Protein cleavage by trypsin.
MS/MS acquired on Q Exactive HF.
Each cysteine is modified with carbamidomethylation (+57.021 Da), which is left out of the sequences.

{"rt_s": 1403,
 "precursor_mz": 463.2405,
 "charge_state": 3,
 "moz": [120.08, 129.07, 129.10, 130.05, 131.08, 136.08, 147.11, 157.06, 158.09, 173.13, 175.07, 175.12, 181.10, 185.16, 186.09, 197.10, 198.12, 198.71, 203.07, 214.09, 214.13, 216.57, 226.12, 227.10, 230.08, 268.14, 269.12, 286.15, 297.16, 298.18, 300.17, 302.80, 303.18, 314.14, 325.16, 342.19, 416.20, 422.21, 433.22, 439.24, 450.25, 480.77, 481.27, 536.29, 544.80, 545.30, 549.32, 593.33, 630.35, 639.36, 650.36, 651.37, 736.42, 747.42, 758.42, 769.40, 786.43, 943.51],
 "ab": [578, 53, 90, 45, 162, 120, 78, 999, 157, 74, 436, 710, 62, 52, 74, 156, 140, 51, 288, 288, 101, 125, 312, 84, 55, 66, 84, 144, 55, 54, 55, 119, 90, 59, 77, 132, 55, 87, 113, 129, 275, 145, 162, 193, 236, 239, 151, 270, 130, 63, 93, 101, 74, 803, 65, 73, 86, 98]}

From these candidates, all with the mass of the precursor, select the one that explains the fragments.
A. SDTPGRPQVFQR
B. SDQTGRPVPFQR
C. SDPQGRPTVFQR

Choice C (SDPQGRPTVFQR). How many b and y ions match? 6 for A, 5 for B and 10 for C.

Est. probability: 99%
Annotated peaks:
| m/z | ion |
|---|---|
| 175.12 | y1 |
| 303.18 | y2 |
| 450.25 | y3 |
| 549.32 | y4 |
| 650.36 | y5 |
| 747.42 | y6 |
| 480.77 | y8(2+) |
| 544.80 | y9(2+) |
| 593.33 | y10(2+) |
| 203.07 | b2 |
| 158.09 | y1-NH3 |
| 286.15 | y2-NH3 |
| 433.22 | y3-NH3 |
| 943.51 | y8-NH3 |
| 536.29 | y9-NH3(2+) |
| 175.07 | a2 |
| 186.09 | int QG |
| 198.12 | int PQ-CO |
| 214.13 | int GR |
| 226.12 | int PQ |
| 298.18 | int PTV |
| 342.19 | int QGR |
| 439.24 | int PQGR |
| 120.08 | immonium F |
| 481.27 | y8(2+) 13C |
| 545.30 | y9(2+) 13C |